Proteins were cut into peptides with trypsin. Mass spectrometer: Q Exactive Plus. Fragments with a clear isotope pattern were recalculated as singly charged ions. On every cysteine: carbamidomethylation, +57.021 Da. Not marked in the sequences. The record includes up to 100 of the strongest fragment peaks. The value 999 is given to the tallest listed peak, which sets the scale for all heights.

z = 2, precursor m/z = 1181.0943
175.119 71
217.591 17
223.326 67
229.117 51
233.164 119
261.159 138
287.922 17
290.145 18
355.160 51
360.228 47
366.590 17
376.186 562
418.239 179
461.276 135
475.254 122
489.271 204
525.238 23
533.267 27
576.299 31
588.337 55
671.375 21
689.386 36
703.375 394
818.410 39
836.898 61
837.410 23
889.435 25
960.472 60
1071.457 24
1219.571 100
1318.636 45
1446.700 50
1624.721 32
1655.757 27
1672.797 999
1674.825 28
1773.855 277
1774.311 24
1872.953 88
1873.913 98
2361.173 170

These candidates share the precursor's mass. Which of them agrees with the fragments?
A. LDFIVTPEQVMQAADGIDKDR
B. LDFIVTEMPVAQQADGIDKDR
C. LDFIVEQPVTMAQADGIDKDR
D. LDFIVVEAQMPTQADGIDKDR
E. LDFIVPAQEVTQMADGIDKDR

(A)
Matched fragment ions of the b and y series: 19 for A, 15 for B, 13 for C, 12 for D and 12 for E.

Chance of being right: 0.99
Identified fragments: 175.119 y(1) | 229.117 b(2) | 233.164 internal FI-CO | 261.159 internal FI | 290.145 y(2) | 355.160 internal PEQ | 360.228 internal FIV | 376.186 b(3) | 418.239 y(3) | 461.276 a(4) | 475.254 internal DFIV | 489.271 b(4) | 533.267 y(4) | 588.337 b(5) | 671.375 b(6)-H2O | 689.386 b(6) | 703.375 y(6) | 818.410 y(7) | 836.898 y(15)++ | 889.435 y(8) | 960.472 y(9) | 1219.571 y(11) | 1318.636 y(12) | 1446.700 y(13) | 1655.757 y(15)-NH3 | 1672.797 y(15) | 1773.855 y(16) | 2361.173 parent